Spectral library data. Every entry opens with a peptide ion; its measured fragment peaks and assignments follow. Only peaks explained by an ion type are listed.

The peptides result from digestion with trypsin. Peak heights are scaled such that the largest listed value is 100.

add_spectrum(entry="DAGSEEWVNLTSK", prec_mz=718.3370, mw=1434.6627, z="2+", peaks=[(129.101, 100, "y1-H2O"), (147.111, 31, "y1"), (234.144, 11, "y2"), (302.173, 4, "int. LTS"), (313.114, 7, "b4-H2O"), (335.193, 16, "y3"), (448.278, 11, "y4"), (553.286, 6, "y9 2+"), (562.324, 36, "y5"), (661.391, 33, "y6"), (847.468, 45, "y7"), (976.510, 34, "y8"), (1105.555, 21, "y9"), (1192.590, 11, "y10"), (1249.617, 14, "y11")])
Conf.: confident